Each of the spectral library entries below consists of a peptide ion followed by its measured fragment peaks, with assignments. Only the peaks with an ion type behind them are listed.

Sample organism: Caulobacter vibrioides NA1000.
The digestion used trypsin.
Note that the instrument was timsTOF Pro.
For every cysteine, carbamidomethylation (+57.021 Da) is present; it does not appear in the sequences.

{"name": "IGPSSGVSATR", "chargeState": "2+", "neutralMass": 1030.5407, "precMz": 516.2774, "msms": [[347.205, 0.08, "y3"], [374.191, 0.07, "y8-NH3²⁺"], [422.219, 0.25, "y9-H2O²⁺"], [431.224, 0.45, "y9²⁺"], [434.237, 0.15, "y4"], [459.728, 0.06, "y10²⁺"], [533.305, 0.38, "y5"], [590.325, 0.50, "y6"], [677.345, 0.27, "y7"], [764.388, 0.81, "y8"], [918.461, 1.00, "y10"]]}
Estimated probability: 99%

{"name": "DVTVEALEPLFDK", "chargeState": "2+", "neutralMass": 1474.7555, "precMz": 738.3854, "msms": [[215.102, 0.08, "b2"], [298.139, 0.37, "b3-H2O"], [316.149, 0.38, "b3"], [397.207, 0.28, "b4-H2O"], [409.208, 0.32, "y3"], [443.211, 0.12, "int. EALE"], [544.261, 0.32, "b5"], [597.284, 0.35, "b6-H2O"], [619.344, 0.73, "y5"], [622.322, 0.08, "y11-H2O²⁺"], [710.378, 0.08, "b7-H2O"], [731.360, 0.08, "y6-NH3"], [748.390, 0.59, "y6"], [839.420, 0.14, "b8-H2O"], [861.473, 0.53, "y7"], [932.513, 0.73, "y8"], [1043.540, 0.15, "y9-H2O"], [1061.555, 1.00, "y9"], [1160.620, 0.29, "y10"], [1261.665, 0.41, "y11"]]}
Estimated probability: 99%